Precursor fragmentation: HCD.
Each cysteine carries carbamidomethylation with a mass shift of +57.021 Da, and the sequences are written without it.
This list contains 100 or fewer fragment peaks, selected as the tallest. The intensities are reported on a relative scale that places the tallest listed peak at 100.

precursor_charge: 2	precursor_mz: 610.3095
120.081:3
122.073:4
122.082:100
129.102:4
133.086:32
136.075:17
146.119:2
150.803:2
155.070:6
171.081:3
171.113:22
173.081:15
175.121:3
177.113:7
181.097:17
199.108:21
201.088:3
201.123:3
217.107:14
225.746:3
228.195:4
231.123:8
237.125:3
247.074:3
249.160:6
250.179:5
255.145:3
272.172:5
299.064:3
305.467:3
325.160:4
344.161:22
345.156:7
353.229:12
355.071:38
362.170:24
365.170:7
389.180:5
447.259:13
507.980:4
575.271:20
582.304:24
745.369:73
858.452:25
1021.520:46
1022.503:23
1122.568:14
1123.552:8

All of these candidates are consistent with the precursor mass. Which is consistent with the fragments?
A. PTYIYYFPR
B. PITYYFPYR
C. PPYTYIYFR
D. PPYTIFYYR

A, sequence PTYIYYFPR. A count of matched b and y ions gives 9 for A, 4 for B, 2 for C and 2 for D.

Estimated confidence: 99%
Assigned peaks: {"175.121": "y1", "272.172": "y2", "582.304": "y4", "745.369": "y5", "858.452": "y6", "1021.520": "y7", "1122.568": "y8", "199.108": "b2", "362.170": "b3", "255.145": "y2-NH3", "181.097": "b2-H2O", "344.161": "b3-H2O", "171.113": "a2", "120.081": "immonium F", "136.075": "immonium Y"}